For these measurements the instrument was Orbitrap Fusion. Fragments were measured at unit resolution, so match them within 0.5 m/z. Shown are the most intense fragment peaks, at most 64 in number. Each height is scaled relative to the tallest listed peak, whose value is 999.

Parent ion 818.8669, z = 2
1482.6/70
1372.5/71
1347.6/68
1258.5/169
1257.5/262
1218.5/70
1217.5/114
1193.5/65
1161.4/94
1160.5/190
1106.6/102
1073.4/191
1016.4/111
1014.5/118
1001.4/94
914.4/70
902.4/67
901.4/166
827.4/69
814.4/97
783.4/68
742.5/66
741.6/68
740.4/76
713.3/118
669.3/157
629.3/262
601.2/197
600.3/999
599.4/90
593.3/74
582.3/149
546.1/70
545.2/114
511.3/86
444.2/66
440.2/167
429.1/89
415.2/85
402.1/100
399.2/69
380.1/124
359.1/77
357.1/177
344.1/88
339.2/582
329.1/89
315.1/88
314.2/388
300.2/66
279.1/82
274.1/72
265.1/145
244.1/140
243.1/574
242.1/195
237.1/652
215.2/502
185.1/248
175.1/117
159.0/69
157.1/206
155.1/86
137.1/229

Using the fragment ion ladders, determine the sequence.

Charge 2+ and m/z 818.8669 put the neutral mass of the precursor at 1635.719 Da.

y-ion series, C-terminus onward, starting at 19.018 (water plus a proton):
y 155.1: +136.1 = an unresolved gap
y 242.1: +87.0 = S
y 402.1: +160.0 = C(+57.02)
y 600.3: +198.2 = perhaps P + T, or V + V (order unknown)
y 713.3: +113.0 = L/I
y 814.4: +101.1 = T
y 901.4: +87.0 = S
y 1016.4: +115.0 = D
y 1073.4: +57.0 = G
y 1160.5: +87.1 = S
y 1257.5: +97.0 = P
y 1372.5: +115.0 = D
Step from the last y ion to MH+: 264.2 = perhaps T + Y (order unknown)

For the b series, read from the N-terminus and start from a proton (1.007):
b2 265.1: +264.1 = perhaps T + Y (order unknown)
b3 380.1: +115.0 = D
b 1482.6: +1102.5 = an unresolved gap
Last b ion to whole peptide (MH+, less water): 136.1 = an unresolved gap

So far the sequence reads [gap 264.1]DPSGDSTL[gap 198.2]C(cam)S[gap 136.1], with masses in place of the unread parts. Mass does not tell L from I, so L stands for either.

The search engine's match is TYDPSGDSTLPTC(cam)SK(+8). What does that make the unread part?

TY accounts for the 264.1 gap (calc. 264.111).
PT accounts for the 198.2 gap (calc. 198.100).
K(+8) accounts for the 136.1 gap (calc. 136.109).
Whole peptide: calculated 1635.718 Da, measured 1635.719.

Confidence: very strong, 99%
Labelled peaks: y1-H2O 137.1 | y1 155.1 | a2 237.1 | y2 242.1 | b2 265.1 | b3 380.1 | y3 402.1 | y5-H2O 582.3 | a6 593.3 | y5 600.3 | y5 isotope 601.2 | y12²⁺ 629.3 | y6 713.3 | y7 814.4 | y8 901.4 | y8 isotope 902.4 | y9 1016.4 | y10 1073.4 | y11 1160.5 | y11 isotope 1161.4 | b12-H2O 1217.5 | y12 1257.5 | y12 isotope 1258.5 | y13 1372.5 | b14 1482.6